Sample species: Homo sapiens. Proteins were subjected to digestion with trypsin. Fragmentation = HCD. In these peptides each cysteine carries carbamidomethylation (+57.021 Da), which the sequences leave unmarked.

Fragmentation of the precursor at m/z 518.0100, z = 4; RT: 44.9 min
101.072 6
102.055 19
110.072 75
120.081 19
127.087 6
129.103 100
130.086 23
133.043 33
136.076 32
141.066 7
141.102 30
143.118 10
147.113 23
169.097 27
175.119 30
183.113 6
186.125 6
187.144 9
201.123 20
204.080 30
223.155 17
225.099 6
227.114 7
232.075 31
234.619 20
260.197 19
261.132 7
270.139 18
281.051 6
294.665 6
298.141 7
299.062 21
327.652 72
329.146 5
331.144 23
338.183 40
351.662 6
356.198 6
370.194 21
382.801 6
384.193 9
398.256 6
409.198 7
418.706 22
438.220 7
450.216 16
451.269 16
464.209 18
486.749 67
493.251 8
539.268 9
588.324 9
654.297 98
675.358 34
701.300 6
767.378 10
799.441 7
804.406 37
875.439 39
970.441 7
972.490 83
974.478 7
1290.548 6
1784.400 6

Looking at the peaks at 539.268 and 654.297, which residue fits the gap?
Observed 115.029, residue mass 115.027, matched to aspartate (D).

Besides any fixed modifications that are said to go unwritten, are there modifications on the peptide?
No.

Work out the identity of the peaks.
y1 +R: 175.119
y2 +Y: 338.183
y3 +I: 451.269
y4 +H: 588.324
y4(2+): 294.665
y5 +S: 675.358
y6 +E: 804.406
y7 +A: 875.439
y7(2+): 438.220
y8 +P: 972.490
y8(2+): 486.749
b4(2+): 234.619
b5 +A: 539.268
b5(2+): 270.139
b6 +D: 654.297
b6(2+): 327.652
b7 +I: 767.378
b7(2+): 384.193
b8(2+) +C: 464.209
b2-NH3: 227.114
b4-H2O: 450.216
b5-H2O(2+): 261.132
internal-PA-CO: 141.102
internal-PA: 169.097
internal-CA-CO: 204.080
internal-HS: 225.099
internal-CA: 232.075
internal-PAE: 298.141
internal-CAV: 331.144
imm(E): 102.055
imm(H): 110.072
imm(C(cam)): 133.043
imm(Y): 136.076

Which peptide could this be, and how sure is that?
SRHSADICAVPAESHIYR
Confidence: 0.90
Could also be: n/a

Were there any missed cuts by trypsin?
1 missed, following R2.

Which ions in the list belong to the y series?
y1, y2, y3, y4, y5, y6, y7 and y8.

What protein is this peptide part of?
Leukocyte antigen CD37 (CD37, P11049), residues 210 to 227.

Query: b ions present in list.
b4, b5, b6, b7 and b8.